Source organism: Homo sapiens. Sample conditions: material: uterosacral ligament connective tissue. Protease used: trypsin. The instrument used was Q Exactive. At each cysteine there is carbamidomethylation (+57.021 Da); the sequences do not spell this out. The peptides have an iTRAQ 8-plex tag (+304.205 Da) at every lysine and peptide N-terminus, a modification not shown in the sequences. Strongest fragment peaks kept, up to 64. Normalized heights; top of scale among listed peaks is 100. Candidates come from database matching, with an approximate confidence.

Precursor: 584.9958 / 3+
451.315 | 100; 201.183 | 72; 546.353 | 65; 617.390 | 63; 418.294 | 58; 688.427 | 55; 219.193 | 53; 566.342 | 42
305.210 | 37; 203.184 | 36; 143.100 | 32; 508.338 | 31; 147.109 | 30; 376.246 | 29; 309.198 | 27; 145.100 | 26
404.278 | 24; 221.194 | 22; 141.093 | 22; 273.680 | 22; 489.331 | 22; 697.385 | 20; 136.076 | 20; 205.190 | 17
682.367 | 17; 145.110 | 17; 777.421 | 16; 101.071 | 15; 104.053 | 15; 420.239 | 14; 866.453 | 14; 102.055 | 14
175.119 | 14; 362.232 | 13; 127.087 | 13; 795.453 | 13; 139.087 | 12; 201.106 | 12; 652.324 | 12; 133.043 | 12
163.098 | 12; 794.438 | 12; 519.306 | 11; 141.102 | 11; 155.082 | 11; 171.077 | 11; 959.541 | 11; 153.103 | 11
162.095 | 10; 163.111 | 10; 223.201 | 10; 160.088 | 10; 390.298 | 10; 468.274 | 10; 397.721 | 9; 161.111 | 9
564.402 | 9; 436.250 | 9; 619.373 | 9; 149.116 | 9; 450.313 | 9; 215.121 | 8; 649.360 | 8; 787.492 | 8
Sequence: LQAAVDGPMDK
Probability: 99%
Theoretical neutral mass: 1751.9701 Da; Error: -2.6 ppm; Backbone bonds with an ion: 9 of 10; Order taken from the database: D6-G7
Labelled peaks: 451.315 -> y1, 546.353 -> b2, 617.390 -> b3, 418.294 -> b1, 688.427 -> b4, 566.342 -> y2, 305.210 -> cleaved tag, 697.385 -> y3, 101.071 -> imm(Q), 104.053 -> imm(M), 794.438 -> y4, 959.541 -> b7, 390.298 -> a1, 397.721 -> y4(2+), 787.492 -> b5